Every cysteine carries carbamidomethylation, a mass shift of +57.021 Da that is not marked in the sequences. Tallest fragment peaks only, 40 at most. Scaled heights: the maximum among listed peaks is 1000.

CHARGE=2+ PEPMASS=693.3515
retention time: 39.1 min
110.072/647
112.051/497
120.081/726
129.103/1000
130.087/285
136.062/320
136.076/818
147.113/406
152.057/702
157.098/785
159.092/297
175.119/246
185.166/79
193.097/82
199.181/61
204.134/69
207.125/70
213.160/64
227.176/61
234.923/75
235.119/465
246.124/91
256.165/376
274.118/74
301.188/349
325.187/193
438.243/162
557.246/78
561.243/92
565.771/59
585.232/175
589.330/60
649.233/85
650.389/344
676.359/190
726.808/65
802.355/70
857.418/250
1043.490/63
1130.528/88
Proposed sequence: (+43.01)-LVSWYQQHPGK (prob. 99%)
Mods: carbamylation on the N-terminus | Molecular formula: C64H92N18O17 | Error: -0.2 ppm | Matched intensity: 62% | Cleavages seen: 8 of 10 | Taxon: Homo sapiens | Observed mass: 1384.688 Da | Stretches of unproven order: Y5-Q7
Fragment annotation: a1 (129.103), immonium Y (136.076), b1 (157.098), immonium H (110.072), HP internal (235.119), y1 (147.113), b2 (256.165), y3 (301.188), immonium W (159.092), y1-17 (130.087), y7 (857.418), b3-18 (325.187), y4 (438.243), SW-28 internal (246.124), y9 (1130.528), YQQH internal (557.246), SW internal (274.118), HP-28 internal (207.125), y2 (204.134), y8 (1043.490), y9^2 (565.771)

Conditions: The sample originates from Homo sapiens. Recorded for this sample: material: lung tissue; clinical group: adjacent non-tumor lung; method: label-free LC-MS/MS, Q Exactive, basic reversed-phase fractionation; fraction: bRPLC fraction 05. For these spectra the fragmentation method was HCD.